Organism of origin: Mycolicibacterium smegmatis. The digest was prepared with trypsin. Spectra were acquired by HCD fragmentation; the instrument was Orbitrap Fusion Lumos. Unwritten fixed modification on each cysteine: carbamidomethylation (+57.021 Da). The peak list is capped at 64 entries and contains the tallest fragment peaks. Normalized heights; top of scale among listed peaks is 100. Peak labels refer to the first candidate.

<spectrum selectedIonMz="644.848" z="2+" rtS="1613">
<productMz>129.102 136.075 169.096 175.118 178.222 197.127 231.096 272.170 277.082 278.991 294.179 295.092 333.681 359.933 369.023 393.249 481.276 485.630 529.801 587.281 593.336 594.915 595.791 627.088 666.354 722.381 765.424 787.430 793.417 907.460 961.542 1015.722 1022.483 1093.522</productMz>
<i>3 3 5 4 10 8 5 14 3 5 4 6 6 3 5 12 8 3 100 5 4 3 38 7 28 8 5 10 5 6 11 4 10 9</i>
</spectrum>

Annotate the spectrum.
175.118: y1
272.170: y2
666.354: y6
333.681: y6^2+
765.424: y7
961.542: y9
481.276: y9^2+
529.801: y10^2+
231.096: b2
169.096: int PA
294.179: int PPV
393.249: int PPVV

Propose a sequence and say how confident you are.
TEPPVVPPAEPR
Confidence: high, 99%
Likely interfering peptide: VPADNAEYVGVR, 2+, precursor 645.33. Ions: b2 197.127, y5 593.336, y6 722.381, y7 793.417, y8 907.460, y9 1022.483, y10 1093.522